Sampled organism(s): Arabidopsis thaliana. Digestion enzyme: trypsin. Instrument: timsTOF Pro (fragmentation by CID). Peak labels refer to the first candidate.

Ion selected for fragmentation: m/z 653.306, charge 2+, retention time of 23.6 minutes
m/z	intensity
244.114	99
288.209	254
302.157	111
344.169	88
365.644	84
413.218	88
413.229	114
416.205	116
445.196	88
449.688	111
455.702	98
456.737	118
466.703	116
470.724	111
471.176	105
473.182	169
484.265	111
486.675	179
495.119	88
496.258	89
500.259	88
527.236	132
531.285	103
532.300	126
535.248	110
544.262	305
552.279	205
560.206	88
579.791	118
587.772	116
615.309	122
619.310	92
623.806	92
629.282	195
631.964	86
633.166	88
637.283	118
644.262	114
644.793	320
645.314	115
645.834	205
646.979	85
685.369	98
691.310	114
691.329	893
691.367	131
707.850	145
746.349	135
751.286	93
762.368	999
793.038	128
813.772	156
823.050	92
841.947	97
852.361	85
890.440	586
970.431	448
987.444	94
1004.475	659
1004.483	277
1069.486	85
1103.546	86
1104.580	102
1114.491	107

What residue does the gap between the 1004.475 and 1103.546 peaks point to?
The gap comes to 99.071. The residue that fits is valine (V), residue mass 99.068.

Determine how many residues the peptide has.
The peptide has 11 residues.

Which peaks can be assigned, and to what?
{"288.209": "y2 +LR", "531.285": "y4 +NE", "691.329": "y5 +C[Carbamidomethyl]", "762.368": "y6 +A", "890.440": "y7 +Q", "1004.475": "y8 +N", "1103.546": "y9 +V", "552.279": "y9++", "302.157": "b3 +MAV", "416.205": "b4 +N", "544.262": "b5 +Q", "615.309": "b6 +A", "987.444": "y8-NH3", "527.236": "b5-NH3", "1114.491": "b10-NH3", "644.793": "prec-NH3++", "413.218": "internal AVNQ"}

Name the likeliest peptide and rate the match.
MAVNQAC[Carbamidomethyl]NELR - high